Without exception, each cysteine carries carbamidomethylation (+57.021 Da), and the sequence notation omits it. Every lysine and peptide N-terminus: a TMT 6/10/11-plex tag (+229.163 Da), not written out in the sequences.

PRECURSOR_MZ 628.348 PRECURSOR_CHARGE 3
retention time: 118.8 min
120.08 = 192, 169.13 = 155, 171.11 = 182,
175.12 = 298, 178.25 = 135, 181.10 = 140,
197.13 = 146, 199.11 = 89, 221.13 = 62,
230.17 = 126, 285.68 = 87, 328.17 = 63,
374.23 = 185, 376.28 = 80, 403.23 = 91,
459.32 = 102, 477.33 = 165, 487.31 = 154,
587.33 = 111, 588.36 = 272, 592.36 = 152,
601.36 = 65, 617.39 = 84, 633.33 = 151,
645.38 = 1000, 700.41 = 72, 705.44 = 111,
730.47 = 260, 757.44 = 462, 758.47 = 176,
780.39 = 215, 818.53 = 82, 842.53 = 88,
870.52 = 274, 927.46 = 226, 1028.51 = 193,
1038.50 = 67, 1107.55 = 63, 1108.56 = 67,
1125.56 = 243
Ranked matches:
- GSLTGIPTFFTELDR - secure
Modified residues: only the fixed ones; Chemical formula: C83[13C]4H136N19[15N]O26; Monoisotopic mass: 1882.0039 Da; Matched intensity: 65%; Protein: Replicative DNA helicase (Dhaf_4929, B8G0I7); Protein positions: 178-192; Observed mass: 1882.022 Da
Assignments:
175.12	y1
403.23	y3
633.33	y5
780.39	y6
927.46	y7
1028.51	y8
1125.56	y9
374.23	b2
487.31	b3
588.36	b4
645.38	b5
758.47	b6
1107.55	y9-H2O
459.32	a3
617.39	a5
730.47	a6
171.11	GI internal
181.10	PT-H2O internal
199.11	PT internal
120.08	immonium F
230.17	whole tag
1108.56	y9-H2O iso1

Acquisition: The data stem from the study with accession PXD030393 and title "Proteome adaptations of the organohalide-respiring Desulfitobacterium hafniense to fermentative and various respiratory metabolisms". Species sampled: Desulfitobacterium hafniense DCB-2. The sample: strain: DCB-2; material: cells; extract: OFF-Gel peptide fraction; fraction: 02. The peptides come from proteins digested with trypsin. Fragmentation: HCD; instrument: Orbitrap Fusion Lumos.